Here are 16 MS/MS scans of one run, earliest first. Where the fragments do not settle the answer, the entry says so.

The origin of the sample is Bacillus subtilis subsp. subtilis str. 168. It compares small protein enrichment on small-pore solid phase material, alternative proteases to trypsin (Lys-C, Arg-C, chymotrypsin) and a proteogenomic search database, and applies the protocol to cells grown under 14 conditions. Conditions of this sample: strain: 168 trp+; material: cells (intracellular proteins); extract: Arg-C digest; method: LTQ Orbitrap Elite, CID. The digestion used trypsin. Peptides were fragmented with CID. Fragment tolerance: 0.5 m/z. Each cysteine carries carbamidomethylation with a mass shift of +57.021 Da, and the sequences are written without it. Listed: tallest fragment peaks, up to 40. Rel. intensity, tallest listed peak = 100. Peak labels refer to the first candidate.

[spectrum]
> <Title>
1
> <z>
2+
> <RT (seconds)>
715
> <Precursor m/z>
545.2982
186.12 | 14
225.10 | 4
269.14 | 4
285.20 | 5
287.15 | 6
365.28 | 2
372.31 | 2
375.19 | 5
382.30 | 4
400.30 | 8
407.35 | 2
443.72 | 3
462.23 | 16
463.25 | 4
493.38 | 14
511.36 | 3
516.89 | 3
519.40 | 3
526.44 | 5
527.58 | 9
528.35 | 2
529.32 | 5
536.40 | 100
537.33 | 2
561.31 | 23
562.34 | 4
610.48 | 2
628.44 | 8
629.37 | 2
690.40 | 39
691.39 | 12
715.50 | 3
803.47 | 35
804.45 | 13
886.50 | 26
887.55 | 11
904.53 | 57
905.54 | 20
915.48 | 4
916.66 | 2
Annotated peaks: 186.12: b2; 269.14: b3-H2O; 372.31: a4; 375.19: y3; 382.30: b4-H2O; 400.30: b4; 462.23: y4; 463.25: y4 iso1; 511.36: b5-H2O; 516.89: y9^2; 529.32: b5; 536.40: precursor-H2O^2; 561.31: y5; 562.34: y5 iso1; 610.48: b6-H2O; 628.44: b6; 629.37: b6 iso1; 690.40: y6; 691.39: y6 iso1; 715.50: b7; 803.47: y7; 804.45: y7 iso1; 886.50: y8-H2O; 887.55: y8-H2O iso1; 904.53: y8; 905.54: y8 iso1; 915.48: b9; 916.66: b9 iso1
Candidate sequences:
  GKTIEVSAER	0.99
Bonds covered: 8 of 9; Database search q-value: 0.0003; Termini: one end was not made by the enzyme

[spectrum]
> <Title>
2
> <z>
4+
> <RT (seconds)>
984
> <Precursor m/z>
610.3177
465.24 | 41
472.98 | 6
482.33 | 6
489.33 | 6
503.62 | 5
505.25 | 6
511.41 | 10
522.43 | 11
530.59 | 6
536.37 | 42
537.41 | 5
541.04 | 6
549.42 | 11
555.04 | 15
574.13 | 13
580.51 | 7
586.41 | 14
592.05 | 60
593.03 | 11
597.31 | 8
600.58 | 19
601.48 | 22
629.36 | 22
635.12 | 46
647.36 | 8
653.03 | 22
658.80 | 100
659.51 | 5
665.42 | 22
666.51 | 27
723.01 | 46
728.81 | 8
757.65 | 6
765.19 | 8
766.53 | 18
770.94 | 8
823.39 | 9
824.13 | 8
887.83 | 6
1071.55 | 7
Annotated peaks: 465.24: y4; 511.41: b15^3; 536.37: y5; 537.41: y5 iso1; 549.42: b16^3; 592.05: b17^3; 600.58: b11-H2O^2; 635.12: b18^3; 647.36: y6-H2O; 658.80: b19^3; 665.42: y6; 666.51: b13^2 or y13-H2O^2; 723.01: b14^2; 728.81: b21^3; 766.53: b15^2; 770.94: y22^3; 823.39: b16^2; 887.83: b17^2; 1071.55: b10-H2O
Candidate sequences:
  KHSKPTQANPQGGISNQEAPIHV	0.90
Bonds covered: 8 of 22; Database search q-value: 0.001; Termini: one end was not made by the enzyme

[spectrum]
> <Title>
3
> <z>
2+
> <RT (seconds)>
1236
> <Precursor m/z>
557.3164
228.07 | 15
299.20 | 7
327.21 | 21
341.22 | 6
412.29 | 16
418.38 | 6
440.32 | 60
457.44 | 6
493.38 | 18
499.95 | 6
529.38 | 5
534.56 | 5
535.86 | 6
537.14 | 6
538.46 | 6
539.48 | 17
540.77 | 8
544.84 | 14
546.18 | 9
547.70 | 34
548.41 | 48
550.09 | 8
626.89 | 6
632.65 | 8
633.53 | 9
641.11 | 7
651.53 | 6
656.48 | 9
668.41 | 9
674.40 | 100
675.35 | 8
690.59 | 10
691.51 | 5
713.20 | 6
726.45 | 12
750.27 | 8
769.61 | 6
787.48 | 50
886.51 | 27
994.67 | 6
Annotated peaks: 228.07: b3; 299.20: a4; 327.21: b4; 412.29: a5; 440.32: b5; 493.38: y10^2; 548.41: precursor-H2O^2; 633.53: b7-H2O; 651.53: b7; 674.40: y7; 675.35: y7 iso1; 787.48: y8; 886.51: y9; 994.67: b11
Candidate sequences:
  GAVVLPNGTGKT	0.99
Bonds covered: 6 of 11; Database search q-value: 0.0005; Termini: one end was not made by the enzyme

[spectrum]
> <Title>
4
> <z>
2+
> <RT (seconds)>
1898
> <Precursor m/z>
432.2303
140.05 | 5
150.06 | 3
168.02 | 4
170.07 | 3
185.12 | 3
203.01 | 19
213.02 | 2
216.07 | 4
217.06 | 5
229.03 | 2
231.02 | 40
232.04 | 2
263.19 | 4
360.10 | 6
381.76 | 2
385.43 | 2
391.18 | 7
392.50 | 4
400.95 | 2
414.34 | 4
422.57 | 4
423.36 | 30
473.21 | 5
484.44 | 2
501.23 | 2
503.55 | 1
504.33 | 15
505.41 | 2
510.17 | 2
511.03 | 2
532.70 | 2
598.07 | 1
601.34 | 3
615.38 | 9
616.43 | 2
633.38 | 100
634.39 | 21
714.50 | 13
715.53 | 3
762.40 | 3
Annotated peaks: 150.06: y1; 203.01: a2; 231.02: b2; 263.19: y2; 360.10: b3; 391.18: y3; 423.36: precursor-H2O^2; 473.21: b4; 504.33: y4; 505.41: y4 iso1; 601.34: b5; 615.38: y5-H2O; 633.38: y5; 634.39: y5 iso1; 714.50: b6; 715.53: b6 iso1; 762.40: y6
Candidate sequences:
  TEELKLM	0.99
Bonds covered: 6 of 6; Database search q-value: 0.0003; Termini: one end was not made by the enzyme

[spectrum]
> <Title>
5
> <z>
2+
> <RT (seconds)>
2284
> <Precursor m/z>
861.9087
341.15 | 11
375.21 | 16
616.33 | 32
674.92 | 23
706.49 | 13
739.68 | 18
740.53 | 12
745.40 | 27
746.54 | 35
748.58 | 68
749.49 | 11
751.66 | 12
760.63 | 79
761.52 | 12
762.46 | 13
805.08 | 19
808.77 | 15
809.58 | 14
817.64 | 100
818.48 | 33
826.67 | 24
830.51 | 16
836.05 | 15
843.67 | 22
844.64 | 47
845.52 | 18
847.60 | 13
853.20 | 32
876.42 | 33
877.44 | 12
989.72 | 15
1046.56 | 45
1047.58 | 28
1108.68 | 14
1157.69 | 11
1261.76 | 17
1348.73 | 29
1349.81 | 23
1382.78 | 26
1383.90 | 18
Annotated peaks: 341.15: y3; 375.21: b3; 616.33: y5; 674.92: y12^2; 745.40: y6; 748.58: y13^2; 760.63: b13^2; 805.08: y14^2; 817.64: b14^2; 830.51: b8-NH3; 847.60: b8; 853.20: precursor-H2O^2; 876.42: y7; 877.44: y7 iso1; 1046.56: y9; 1047.58: y9 iso1; 1261.76: y11; 1348.73: y12; 1349.81: y12 iso1; 1382.78: b12; 1383.90: b12 iso1
Candidate sequences:
  NLFSSQGIMEKFHNA	0.99
Bonds covered: 11 of 14; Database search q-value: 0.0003; Termini: one end was not made by the enzyme

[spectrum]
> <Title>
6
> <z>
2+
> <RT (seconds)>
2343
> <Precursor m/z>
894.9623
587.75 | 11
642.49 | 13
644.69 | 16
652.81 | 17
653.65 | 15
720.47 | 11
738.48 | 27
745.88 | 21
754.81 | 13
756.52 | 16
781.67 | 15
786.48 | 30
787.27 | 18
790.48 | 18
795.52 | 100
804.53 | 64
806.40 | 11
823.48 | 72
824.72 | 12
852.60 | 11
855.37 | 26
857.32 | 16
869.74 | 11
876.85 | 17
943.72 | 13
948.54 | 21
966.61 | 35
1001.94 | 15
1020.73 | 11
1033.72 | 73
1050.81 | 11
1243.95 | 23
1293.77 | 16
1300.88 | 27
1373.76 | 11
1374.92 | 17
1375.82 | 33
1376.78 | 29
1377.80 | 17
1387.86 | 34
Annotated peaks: 738.48: b9-H2O; 756.52: b9; 804.53: b17^2; 823.48: y7; 948.54: b11-H2O; 966.61: b11; 1033.72: y9; 1243.95: y11; 1293.77: b14; 1300.88: y12; 1387.86: y13
Candidate sequences:
  SGASVSGPIPLPTEKSVY	0.99
Bonds covered: 7 of 17; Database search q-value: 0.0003; Termini: one end was not made by the enzyme

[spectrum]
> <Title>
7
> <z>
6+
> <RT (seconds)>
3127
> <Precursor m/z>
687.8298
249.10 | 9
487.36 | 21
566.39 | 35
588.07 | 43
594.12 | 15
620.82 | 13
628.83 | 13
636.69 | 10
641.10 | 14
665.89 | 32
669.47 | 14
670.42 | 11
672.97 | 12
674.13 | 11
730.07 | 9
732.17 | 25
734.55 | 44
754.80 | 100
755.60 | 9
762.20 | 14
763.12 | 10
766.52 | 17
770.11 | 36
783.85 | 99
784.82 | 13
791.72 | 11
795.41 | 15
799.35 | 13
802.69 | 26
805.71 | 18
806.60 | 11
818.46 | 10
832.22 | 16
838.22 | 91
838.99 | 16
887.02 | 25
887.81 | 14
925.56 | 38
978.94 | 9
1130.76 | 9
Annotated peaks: 249.10: a2; 487.36: y4; 641.10: y11^2; 669.47: b5-H2O; 732.17: b11^2; 754.80: y20^3; 762.20: y13^2; 783.85: y21^3; 805.71: b12^2 or b19^3; 818.46: y14^2; 838.22: y22^3; 887.02: b13^2 or y23^3; 925.56: y24^3; 978.94: b15^2 or y25^3
Candidate sequences:
  IYCLHAWNECDFYSPEEKAALELSEHITLIPSKR at M+2	0.60
  IYCLHAWN[+0.9840]ECDFYSPEEKAALELSEHITLIPSKR at M+1	0.30
Deamidation and a 13C precursor both add about 1 Da.

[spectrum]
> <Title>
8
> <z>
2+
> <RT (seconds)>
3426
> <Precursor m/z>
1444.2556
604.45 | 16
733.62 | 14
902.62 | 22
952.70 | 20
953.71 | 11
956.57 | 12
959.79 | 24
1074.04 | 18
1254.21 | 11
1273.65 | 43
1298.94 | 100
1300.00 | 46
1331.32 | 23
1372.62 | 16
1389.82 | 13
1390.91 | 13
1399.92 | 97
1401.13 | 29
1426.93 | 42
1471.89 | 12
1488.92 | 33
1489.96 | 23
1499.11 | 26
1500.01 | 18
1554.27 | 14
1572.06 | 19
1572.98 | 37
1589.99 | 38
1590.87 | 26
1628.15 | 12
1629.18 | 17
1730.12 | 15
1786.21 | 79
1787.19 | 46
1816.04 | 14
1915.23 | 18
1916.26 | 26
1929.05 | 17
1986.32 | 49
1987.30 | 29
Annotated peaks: 604.45: y6; 733.62: y7; 902.62: b8; 959.79: y9; 1273.65: y24^2; 1298.94: y12; 1300.00: y12 iso1; 1389.82: b13; 1390.91: b13 iso1; 1399.92: y13; 1471.89: b14-NH3; 1488.92: b14; 1489.96: b14 iso1; 1499.11: y14; 1500.01: y14 iso1; 1572.06: b15-H2O; 1572.98: b15-NH3; 1589.99: b15; 1590.87: b15 iso1; 1628.15: y15; 1786.21: y17; 1787.19: y17 iso1; 1816.04: b17; 1915.23: y18; 1929.05: b18; 1986.32: y19; 1987.30: y19 iso1
Candidate sequences:
  NLDKLNGFAEGTEVTPELLLETGVISK	0.90
Bonds covered: 12 of 26; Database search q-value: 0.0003; Termini: one end was not made by the enzyme

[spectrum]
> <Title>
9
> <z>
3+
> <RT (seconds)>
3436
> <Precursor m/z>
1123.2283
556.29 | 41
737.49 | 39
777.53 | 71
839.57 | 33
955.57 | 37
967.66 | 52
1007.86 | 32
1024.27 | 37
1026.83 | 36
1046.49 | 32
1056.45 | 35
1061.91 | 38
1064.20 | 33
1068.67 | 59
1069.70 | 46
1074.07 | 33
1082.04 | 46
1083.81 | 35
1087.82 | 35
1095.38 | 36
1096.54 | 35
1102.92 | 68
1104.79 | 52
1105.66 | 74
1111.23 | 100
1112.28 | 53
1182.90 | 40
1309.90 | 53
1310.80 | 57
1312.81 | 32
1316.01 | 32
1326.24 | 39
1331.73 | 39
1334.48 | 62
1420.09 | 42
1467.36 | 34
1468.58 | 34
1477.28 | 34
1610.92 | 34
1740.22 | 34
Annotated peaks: 737.49: y6; 967.66: y8; 1068.67: y9; 1069.70: y9 iso1; 1083.81: y20^2; 1309.90: y12; 1326.24: y25^2; 1420.09: b28^2; 1610.92: y15
Candidate sequences:
  GLEMASKNAQDGISLIQ[+0.9840]TAEGALTETHAILQR	0.50
  GLEMASKNAQDGISLIQTAEGALTETHAILQR at M+1	0.10
  GLEMASKN[+0.9840]AQDGISLIQTAEGALTETHAILQR	0.05
  GLEMASKNAQDGISLIQTAEGALTETHAILQ[+0.9840]R	0.05
  something unlisted	0.30

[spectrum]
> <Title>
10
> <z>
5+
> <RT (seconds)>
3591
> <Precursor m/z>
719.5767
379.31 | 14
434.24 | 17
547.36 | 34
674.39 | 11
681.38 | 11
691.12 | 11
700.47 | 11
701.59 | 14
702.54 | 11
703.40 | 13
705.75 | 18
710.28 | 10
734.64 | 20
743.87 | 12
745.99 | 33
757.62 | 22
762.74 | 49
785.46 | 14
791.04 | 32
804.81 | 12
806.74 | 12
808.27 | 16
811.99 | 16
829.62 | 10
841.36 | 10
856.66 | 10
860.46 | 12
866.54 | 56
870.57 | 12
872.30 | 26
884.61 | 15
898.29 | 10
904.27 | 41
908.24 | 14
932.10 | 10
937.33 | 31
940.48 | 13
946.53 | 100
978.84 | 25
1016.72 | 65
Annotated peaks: 379.31: y6^2; 434.24: y3; 547.36: y4; 757.62: y6; 785.46: b7; 856.66: y14^2 or a8; 866.54: y22^3 or b8-H2O; 884.61: b8; 904.27: y23^3; 937.33: y24^3; 946.53: b25^3; 978.84: b26^3
Candidate sequences:
  KIEEEGVVLSDQVLKVDSFLNHQIDPLLMQR at M+1	0.55
  KIEEEGVVLSDQ[+0.9840]VLKVDSFLNHQIDPLLMQR	0.10
  KIEEEGVVLSDQVLKVDSFLNHQ[+0.9840]IDPLLMQR	0.10
  KIEEEGVVLSDQVLKVDSFLN[+0.9840]HQIDPLLMQR	0.10
  something unlisted	0.15

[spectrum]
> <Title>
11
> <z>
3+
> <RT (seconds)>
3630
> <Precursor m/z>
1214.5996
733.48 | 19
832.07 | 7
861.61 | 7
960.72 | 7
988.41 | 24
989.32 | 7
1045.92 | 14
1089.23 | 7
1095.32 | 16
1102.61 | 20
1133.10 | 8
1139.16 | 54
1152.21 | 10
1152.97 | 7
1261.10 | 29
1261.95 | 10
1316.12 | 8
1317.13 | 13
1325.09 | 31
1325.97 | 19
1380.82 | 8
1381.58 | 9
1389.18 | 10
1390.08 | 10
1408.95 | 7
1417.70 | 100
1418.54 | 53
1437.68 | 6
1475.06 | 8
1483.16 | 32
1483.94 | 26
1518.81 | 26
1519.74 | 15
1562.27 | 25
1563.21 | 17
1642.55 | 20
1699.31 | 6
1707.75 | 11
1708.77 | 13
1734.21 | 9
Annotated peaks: 733.48: y6; 832.07: y15^2; 861.61: y7; 960.72: y8; 988.41: y18^2; 1095.32: y30^3; 1102.61: y20^2 or b10-H2O; 1139.16: y31^3; 1152.21: y21^2; 1261.10: y23^2; 1316.12: y24-H2O^2; 1325.09: y24^2; 1381.58: b26-H2O^2; 1389.18: y25^2; 1408.95: y26-H2O^2; 1417.70: y26^2; 1437.68: b13; 1483.16: y27^2; 1518.81: y28^2; 1562.27: y29^2; 1642.55: y30^2; 1707.75: y31^2; 1734.21: b32^2
Candidate sequences:
  IIMCSAMGQQSMVIDAIQ[+0.9840]AGAKDFIVKPFQADR at M+1	0.90
Bonds covered: 17 of 32

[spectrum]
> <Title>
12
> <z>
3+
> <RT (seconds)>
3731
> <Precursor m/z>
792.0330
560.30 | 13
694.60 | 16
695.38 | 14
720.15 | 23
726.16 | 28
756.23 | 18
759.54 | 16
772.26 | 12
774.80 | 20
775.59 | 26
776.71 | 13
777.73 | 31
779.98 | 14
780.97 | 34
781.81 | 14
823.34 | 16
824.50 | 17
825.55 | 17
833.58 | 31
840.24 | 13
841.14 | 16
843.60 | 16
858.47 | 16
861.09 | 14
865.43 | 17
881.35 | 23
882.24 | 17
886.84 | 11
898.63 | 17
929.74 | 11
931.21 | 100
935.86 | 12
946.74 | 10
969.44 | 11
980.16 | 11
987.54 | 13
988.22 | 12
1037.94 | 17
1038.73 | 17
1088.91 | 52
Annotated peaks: 720.15: b13^2; 824.50: b7; 825.55: y15^2; 865.43: y7; 946.74: y17^2; 969.44: b18^2
Candidate sequences:
  DGFYQ[+0.9840]IVNVQSDAAAVQ[+0.9840]EFDR	0.15
  DGFYQIVN[+0.9840]VQSDAAAVQ[+0.9840]EFDR	0.15
  DGFYQIVNVQ[+0.9840]SDAAAVQ[+0.9840]EFDR	0.15
  DGFYQIVNVQSDAAAVQ[+0.9840]EFDR at M+1	0.10
  something unlisted	0.45

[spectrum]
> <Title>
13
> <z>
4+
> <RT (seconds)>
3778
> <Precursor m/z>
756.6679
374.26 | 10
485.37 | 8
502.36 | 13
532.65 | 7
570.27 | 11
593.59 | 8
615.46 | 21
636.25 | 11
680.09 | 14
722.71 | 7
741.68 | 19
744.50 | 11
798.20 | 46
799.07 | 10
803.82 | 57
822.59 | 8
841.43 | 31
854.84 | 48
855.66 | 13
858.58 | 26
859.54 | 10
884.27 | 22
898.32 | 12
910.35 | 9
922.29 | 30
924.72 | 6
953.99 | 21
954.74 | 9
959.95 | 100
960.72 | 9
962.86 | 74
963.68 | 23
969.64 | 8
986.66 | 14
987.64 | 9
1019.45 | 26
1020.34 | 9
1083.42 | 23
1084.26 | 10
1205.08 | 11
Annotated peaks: 374.26: y3; 485.37: y4-NH3; 502.36: y4; 532.65: b16^3; 615.46: y5; 744.50: y6; 803.82: b23^3; 822.59: b9-NH3; 841.43: b24^3 or y7-NH3; 854.84: b17^2; 858.58: y7; 859.54: y7 iso1; 884.27: b25^3; 922.29: b26^3 or y25-H2O^3; 959.95: b27^3; 962.86: b19^2; 969.64: y8-NH3; 986.66: y8; 987.64: y8 iso1; 1205.08: b23^2
Candidate sequences:
  LAGGKLVLSKEGAEQ[+0.9840]IISEIQNQ[+0.9840]LQNLK	0.35
  LAGGKLVLSKEGAEQIISEIQNQ[+0.9840]LQNLK at M+1	0.20
  LAGGKLVLSKEGAEQ[+0.9840]IISEIQN[+0.9840]QLQNLK	0.10
  something unlisted	0.35

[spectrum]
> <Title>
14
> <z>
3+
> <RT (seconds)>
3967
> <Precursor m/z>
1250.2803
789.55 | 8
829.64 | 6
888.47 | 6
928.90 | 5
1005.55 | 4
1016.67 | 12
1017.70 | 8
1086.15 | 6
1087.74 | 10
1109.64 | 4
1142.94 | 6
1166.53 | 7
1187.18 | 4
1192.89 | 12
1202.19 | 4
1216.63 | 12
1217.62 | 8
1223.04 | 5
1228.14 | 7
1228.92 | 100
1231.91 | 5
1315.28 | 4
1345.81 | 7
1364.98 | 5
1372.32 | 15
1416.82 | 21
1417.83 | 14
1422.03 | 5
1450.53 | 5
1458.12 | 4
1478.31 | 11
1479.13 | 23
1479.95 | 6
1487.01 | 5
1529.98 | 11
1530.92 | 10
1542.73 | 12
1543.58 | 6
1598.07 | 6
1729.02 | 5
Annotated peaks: 789.55: y7; 829.64: y16^2; 1005.55: b10; 1016.67: y10; 1017.70: y10 iso1; 1087.74: y11; 1166.53: b22^2; 1192.89: y23^2; 1202.19: b23^2; 1216.63: y12; 1217.62: y12 iso1; 1345.81: y13; 1372.32: y26^2; 1416.82: y14; 1417.83: y14 iso1; 1450.53: y28^2; 1479.13: y29^2; 1529.98: y15; 1530.92: y15 iso1; 1542.73: y30^2; 1598.07: y31-H2O^2; 1729.02: y17
Candidate sequences:
  GM[+15.9949]AEMQKGGVIMDVIN[+0.9840]AEQAKIAEEAGAVAVMALER at M+1	0.75
  GM[+15.9949]AEMQKGGVIMDVINAEQ[+0.9840]AKIAEEAGAVAVMALER at M+1	0.10

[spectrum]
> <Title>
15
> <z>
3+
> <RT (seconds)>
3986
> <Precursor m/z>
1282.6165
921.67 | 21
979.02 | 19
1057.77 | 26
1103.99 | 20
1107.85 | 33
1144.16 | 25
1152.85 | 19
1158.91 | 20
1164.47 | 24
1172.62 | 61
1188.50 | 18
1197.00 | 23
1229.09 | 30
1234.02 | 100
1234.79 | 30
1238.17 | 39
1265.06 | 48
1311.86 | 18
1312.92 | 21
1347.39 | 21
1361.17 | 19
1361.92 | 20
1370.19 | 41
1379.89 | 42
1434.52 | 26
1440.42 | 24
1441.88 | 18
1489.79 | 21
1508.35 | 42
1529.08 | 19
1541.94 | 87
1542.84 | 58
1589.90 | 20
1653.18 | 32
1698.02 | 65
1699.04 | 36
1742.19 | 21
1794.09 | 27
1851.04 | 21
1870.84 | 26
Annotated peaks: 921.67: y8; 1103.99: b20^2; 1107.85: b9; 1144.16: b21-H2O^2; 1197.00: y10; 1234.02: y22^2; 1311.86: y11; 1361.92: b12-H2O or y25-NH3^2; 1370.19: y25^2; 1379.89: b12; 1508.35: y27^2; 1541.94: y13; 1542.84: y13 iso1; 1589.90: b14; 1698.02: y15; 1699.04: y15 iso1; 1794.09: b32^2 or y16-NH3
Candidate sequences:
  YAILKEIFEGNTPLSEN[+0.9840]DIGVTEDQFDDAVNFLK	0.45
  YAILKEIFEGNTPLSENDIGVTEDQ[+0.9840]FDDAVNFLK	0.20
  YAILKEIFEGNTPLSENDIGVTEDQFDDAVN[+0.9840]FLK	0.10
  something unlisted	0.25
These differ only in where the modification sits.

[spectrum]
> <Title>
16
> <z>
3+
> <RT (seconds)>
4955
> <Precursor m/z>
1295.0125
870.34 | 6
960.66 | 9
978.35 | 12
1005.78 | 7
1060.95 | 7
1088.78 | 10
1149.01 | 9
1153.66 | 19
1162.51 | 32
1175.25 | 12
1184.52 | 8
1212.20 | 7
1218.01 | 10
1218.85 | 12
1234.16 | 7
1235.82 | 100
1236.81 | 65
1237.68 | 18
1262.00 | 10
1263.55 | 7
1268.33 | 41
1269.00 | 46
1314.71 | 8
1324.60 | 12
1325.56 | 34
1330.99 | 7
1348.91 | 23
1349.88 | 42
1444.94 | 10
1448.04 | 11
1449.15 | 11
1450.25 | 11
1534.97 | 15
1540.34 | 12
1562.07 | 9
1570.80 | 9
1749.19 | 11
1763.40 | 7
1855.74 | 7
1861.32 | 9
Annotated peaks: -
Candidate sequences: none found